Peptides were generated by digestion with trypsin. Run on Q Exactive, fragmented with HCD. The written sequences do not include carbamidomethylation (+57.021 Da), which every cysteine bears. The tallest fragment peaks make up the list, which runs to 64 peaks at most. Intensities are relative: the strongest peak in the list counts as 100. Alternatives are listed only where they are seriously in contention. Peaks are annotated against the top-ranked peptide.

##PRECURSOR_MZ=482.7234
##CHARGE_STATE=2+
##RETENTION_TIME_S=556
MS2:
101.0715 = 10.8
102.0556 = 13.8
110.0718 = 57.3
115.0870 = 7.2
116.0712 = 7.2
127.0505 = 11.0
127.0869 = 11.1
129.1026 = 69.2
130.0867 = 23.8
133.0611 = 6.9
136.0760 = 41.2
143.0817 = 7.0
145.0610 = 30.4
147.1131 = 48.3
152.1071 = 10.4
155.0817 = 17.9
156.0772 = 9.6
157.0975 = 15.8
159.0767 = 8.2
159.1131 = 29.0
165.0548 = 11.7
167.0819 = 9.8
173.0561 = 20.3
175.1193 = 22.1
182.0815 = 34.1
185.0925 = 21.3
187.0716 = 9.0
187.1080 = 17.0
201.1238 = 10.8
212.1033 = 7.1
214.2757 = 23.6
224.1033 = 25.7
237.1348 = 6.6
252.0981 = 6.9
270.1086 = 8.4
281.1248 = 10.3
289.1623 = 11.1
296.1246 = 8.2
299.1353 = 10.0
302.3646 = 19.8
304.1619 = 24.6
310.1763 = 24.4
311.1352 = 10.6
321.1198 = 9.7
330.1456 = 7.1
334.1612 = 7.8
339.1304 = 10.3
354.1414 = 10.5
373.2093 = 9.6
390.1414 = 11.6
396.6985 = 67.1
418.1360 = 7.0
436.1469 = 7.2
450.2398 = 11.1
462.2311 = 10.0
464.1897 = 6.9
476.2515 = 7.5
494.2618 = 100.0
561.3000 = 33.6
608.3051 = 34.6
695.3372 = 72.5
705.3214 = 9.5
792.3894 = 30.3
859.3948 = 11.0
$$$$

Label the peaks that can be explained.
147.11 (y1 +K); 310.18 (y2 +Y); 494.26 (y4 +PS); 608.31 (y5 +N); 695.34 (y6 +S); 792.39 (y7 +P); 396.70 (y7^2); 173.06 (b2 +DG); 270.11 (b3 +P); 129.10 (y1-18); 130.09 (y1-17); 476.25 (y4-18); 252.10 (b3-18); 339.13 (b4-18); 145.06 (a2); 127.09 (int. GP-28); 155.08 (int. GP); 157.10 (int. PS-28); 167.08 (int. PS-18); 185.09 (int. PS); 212.10 (int. NP); 281.12 (int. PSN-18); 299.14 (int. PSN); 136.08 (Y immonium)

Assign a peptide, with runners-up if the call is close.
{"DGPSNPSYK": "very strong"}

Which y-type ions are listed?
y1, y2, y4, y5, y6 and y7.